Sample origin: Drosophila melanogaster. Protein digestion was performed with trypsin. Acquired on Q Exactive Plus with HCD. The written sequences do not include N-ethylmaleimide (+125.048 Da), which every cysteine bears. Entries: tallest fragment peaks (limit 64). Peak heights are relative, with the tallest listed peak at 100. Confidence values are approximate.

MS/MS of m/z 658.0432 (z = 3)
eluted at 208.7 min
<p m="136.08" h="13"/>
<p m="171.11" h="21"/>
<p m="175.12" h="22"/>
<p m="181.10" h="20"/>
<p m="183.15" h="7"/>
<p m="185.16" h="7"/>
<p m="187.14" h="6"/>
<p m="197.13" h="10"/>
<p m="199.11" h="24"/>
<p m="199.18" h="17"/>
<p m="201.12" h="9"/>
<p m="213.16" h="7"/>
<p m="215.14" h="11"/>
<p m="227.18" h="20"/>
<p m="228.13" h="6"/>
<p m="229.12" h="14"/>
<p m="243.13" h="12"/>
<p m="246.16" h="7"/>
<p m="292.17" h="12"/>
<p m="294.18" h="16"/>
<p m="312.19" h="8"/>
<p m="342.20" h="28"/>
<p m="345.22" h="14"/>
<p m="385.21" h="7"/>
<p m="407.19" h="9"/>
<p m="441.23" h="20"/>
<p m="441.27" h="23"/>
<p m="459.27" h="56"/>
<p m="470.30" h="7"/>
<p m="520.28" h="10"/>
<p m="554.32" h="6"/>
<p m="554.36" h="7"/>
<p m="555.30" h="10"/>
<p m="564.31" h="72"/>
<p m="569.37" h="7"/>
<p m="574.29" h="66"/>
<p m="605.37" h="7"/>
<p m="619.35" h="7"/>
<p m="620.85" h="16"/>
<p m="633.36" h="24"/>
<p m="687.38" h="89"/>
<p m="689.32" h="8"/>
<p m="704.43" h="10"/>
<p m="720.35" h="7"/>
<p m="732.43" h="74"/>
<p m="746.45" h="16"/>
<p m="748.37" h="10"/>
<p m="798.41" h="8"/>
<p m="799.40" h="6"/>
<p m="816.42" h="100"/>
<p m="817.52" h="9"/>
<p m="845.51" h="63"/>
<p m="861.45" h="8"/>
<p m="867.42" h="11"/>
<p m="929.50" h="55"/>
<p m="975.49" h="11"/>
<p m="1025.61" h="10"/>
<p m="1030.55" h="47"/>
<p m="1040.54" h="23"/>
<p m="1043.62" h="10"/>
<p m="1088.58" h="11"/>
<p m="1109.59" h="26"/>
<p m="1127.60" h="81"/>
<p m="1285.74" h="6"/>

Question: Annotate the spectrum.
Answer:
| m/z | ion |
|---|---|
| 136.08 | immonium Y |
| 171.11 | internal-GL |
| 175.12 | y1 |
| 181.10 | internal-PT-H2O |
| 185.16 | internal-LV-CO |
| 187.14 | internal-TL-CO |
| 197.13 | internal-TL-H2O |
| 199.11 | internal-PT |
| 199.18 | internal-LL-CO |
| 201.12 | internal-DL-CO |
| 213.16 | internal-LV |
| 215.14 | internal-TL |
| 227.18 | internal-LL |
| 229.12 | internal-DL |
| 243.13 | internal-LE |
| 292.17 | b2 |
| 294.18 | internal-LPT-H2O |
| 312.19 | internal-LPT |
| 342.20 | internal-DLL |
| 345.22 | y3 |
| 407.19 | b3 |
| 441.23 | internal-PTLE |
| 441.27 | internal-DLLV |
| 459.27 | y4 |
| 470.30 | internal-KDLL |
| 520.28 | b4 |
| 554.32 | internal-PTLEL |
| 555.30 | y10-H2O++ |
| 564.31 | y10++ |
| 574.29 | y5 |
| 605.37 | a5 |
| 620.85 | y11++ |
| 633.36 | b5 |
| 687.38 | y6 |
| 704.43 | a6 |
| 732.43 | b6 |
| 798.41 | y7-H2O |
| 799.40 | y7-NH3 |
| 816.42 | y7 |
| 817.52 | a7 |
| 845.51 | b7 |
| 929.50 | y8 |
| 1025.61 | b9-H2O |
| 1030.55 | y9 |
| 1043.62 | b9 |
| 1109.59 | y10-H2O |
| 1127.60 | y10 |
| 1285.74 | b11 |

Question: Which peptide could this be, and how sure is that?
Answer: YKDLLVLPTLELDNGLR
Chance of being right: 99%

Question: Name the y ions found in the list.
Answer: y1, y3, y4, y5, y6, y7, y8, y9, y10 and y11.

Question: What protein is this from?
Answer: Methionine--tRNA ligase, cytoplasmic (MetRS, A1ZBE9), residues 38 to 54.

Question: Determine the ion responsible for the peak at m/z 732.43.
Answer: mz=732.43; ion=b6; description=the first 6 residues (YKDLLV), charge 1+

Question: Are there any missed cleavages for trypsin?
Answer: Missed cleavage count: 1; located after K2.